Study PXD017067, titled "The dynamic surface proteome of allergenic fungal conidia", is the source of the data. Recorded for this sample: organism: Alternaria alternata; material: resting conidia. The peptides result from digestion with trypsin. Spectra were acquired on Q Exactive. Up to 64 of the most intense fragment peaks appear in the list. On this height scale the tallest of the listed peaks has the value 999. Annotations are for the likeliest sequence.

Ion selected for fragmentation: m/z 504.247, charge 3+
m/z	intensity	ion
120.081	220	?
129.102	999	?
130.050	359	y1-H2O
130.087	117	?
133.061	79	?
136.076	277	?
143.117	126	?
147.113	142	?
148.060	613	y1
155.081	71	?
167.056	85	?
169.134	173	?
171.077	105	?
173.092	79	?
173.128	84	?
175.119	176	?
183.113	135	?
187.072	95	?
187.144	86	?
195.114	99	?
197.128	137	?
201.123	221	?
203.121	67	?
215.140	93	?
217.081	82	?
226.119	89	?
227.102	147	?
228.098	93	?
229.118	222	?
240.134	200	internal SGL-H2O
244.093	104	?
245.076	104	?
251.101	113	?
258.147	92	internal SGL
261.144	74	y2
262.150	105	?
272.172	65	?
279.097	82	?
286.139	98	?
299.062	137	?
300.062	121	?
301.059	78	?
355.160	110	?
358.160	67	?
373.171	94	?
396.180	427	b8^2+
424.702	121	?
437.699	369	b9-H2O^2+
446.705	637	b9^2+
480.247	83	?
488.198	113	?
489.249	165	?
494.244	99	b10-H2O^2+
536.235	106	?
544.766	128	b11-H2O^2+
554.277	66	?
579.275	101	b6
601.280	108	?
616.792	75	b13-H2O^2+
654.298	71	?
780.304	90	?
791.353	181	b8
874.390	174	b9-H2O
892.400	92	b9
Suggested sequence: HGRGNGPDTITSGLE
Confidence: strong, 90%
Modifications: none | Monoisotopic mass: 1509.7172 Da | Bonds covered: 5 of 14 | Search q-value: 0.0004 | Source protein: Catalase-peroxidase (katG, A0A177E2R1) | Measured neutral mass: 1509.719 Da